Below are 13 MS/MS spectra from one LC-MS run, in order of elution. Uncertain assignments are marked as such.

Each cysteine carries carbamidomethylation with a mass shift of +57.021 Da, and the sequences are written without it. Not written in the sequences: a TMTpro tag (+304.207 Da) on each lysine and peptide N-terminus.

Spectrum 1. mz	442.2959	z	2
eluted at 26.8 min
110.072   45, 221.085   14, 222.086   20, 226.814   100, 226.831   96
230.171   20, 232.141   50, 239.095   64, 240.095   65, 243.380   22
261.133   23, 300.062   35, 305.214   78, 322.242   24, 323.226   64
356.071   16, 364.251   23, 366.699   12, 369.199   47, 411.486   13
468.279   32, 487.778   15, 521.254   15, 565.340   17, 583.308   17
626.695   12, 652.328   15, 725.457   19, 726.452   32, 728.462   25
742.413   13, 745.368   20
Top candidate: no confident match
Observed mass: 882.577 Da

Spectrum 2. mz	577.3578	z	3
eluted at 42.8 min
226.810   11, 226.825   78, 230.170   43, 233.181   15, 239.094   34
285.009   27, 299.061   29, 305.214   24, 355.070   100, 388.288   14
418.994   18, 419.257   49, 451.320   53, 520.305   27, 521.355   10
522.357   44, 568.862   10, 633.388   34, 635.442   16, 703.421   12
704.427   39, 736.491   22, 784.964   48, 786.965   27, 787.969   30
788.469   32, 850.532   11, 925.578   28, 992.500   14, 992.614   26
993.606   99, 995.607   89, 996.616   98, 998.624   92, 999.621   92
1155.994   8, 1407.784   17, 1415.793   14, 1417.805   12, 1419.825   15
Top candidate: no reliable match
Observed mass: 1729.052 Da

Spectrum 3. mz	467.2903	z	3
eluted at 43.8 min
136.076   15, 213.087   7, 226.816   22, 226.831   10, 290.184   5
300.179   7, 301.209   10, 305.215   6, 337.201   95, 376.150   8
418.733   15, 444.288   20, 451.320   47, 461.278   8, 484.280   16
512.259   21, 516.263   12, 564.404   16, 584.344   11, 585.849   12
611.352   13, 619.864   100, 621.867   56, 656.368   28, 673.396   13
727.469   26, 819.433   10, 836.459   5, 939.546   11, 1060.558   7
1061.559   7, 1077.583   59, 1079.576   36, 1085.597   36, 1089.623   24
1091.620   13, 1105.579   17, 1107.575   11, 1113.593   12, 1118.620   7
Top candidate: unidentified
Observed mass: 1398.849 Da

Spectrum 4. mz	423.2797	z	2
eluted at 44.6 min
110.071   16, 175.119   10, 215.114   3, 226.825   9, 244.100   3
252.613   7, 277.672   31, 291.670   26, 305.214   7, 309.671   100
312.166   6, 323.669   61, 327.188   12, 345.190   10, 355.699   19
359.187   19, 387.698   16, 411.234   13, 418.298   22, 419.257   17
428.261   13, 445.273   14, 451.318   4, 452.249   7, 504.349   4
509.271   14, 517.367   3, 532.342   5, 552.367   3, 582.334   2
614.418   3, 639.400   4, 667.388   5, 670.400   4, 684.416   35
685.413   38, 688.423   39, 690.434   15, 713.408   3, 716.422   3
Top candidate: unidentified
Observed mass: 844.545 Da

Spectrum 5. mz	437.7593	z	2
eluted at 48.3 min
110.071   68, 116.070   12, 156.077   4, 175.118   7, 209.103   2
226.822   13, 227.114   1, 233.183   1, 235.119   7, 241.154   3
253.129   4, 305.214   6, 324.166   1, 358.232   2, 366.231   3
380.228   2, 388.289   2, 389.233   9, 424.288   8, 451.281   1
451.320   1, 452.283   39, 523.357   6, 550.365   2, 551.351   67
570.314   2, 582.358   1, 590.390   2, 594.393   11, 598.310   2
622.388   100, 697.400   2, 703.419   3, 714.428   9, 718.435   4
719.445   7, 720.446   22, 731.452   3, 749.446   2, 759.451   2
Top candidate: unidentified
Observed mass: 873.504 Da

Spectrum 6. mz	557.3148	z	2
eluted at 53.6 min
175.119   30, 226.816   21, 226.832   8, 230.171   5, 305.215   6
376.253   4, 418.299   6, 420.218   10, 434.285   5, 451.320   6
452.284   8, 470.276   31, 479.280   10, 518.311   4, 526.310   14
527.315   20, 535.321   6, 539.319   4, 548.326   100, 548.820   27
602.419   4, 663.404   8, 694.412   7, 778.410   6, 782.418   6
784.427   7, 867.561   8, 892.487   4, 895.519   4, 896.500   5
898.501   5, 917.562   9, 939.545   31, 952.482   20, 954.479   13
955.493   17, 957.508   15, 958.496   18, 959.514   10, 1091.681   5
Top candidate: no peptide assigned
Observed mass: 1112.615 Da

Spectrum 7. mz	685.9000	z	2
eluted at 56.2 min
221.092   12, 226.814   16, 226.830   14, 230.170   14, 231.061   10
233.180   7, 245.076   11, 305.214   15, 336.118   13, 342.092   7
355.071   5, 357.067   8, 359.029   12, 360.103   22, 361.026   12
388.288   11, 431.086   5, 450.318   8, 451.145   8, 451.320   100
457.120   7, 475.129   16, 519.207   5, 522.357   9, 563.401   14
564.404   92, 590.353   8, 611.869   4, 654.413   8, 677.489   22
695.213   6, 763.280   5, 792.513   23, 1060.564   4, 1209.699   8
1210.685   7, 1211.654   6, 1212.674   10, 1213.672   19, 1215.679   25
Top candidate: unidentified
Observed mass: 1369.785 Da

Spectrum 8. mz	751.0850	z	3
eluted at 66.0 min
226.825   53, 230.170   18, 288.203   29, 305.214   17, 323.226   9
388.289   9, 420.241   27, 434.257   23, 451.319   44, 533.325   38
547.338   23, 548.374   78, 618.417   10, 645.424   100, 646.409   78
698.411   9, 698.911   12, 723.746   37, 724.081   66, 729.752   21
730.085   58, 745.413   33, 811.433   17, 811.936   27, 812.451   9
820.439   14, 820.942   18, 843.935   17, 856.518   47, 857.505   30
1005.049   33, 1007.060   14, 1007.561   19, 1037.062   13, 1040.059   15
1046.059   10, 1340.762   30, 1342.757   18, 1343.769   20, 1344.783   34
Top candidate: unassigned
Observed mass: 2250.233 Da

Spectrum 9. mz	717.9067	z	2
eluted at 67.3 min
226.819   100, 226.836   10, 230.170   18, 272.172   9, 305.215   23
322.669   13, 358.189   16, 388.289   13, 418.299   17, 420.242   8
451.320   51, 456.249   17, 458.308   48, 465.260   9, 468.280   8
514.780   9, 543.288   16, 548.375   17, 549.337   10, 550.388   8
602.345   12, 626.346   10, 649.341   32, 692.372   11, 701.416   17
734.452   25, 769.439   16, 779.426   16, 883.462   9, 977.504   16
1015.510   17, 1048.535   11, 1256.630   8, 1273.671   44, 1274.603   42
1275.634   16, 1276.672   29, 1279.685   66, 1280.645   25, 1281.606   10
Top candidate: NLCLGDAIVR [55%]
Observed mass: 1433.799 Da
Annotated peaks:
  458.308 y4
  305.215 intact tag
  977.504 b6
  1048.535 b7
  692.372 b3

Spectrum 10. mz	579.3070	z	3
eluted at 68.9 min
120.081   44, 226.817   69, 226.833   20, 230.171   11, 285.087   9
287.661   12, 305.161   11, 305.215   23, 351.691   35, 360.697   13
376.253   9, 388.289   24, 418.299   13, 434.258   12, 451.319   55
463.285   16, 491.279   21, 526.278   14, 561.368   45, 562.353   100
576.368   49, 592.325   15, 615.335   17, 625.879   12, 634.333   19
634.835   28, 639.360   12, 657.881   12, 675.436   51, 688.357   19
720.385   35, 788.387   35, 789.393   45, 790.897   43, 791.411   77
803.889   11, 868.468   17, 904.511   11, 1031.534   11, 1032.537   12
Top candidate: ERDYGATLGFFR [90%]
Mods: only the fixed ones; Backbone bonds with an ion: 6 of 11; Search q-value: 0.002; Observed mass: 1734.899 Da
Annotated peaks:
  120.081 F immonium
  634.835 b9++ iso1
  305.215 intact tag
  688.357 b3-NH3
  634.333 b9++
  868.468 y8
  526.278 y4
  1032.537 y9 iso1
  639.360 y5
  434.258 b1
  1031.534 y9
  305.161 y2-NH3

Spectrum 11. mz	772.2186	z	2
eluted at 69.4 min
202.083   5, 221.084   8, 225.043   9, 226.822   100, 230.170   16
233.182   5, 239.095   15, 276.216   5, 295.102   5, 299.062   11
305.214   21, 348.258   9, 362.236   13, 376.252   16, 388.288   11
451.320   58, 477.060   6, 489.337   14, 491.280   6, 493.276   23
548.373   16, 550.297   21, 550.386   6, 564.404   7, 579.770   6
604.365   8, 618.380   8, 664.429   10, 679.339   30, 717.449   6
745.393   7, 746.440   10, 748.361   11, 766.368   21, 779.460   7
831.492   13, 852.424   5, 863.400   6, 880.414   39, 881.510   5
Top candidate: no reliable match
Observed mass: 1542.423 Da

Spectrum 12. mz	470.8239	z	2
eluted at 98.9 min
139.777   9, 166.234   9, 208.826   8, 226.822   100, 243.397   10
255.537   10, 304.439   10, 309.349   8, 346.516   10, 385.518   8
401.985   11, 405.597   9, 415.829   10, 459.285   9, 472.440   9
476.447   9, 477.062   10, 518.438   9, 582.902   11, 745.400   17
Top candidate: no confident match
Observed mass: 939.633 Da

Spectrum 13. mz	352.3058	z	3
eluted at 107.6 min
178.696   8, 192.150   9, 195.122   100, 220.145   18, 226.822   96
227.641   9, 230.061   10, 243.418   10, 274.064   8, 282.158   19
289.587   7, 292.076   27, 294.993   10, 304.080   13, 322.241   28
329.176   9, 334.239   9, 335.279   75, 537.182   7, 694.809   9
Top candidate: no peptide assigned
Observed mass: 1053.896 Da

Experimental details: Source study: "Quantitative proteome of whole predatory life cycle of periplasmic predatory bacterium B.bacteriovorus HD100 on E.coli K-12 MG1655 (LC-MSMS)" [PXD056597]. The analysed material came from Bdellovibrio bacteriovorus HD100. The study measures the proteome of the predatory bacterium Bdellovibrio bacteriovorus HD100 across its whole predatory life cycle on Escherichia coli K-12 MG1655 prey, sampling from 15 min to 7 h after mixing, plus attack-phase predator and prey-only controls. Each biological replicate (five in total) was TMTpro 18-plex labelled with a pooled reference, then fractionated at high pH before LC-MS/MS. Experimental condition: strain: HD100 and K-12 MG1655; material: cell pellet; genotype: wild type; medium: Ca/HEPES buffer. Protease used: trypsin. Acquired on Orbitrap Fusion Lumos.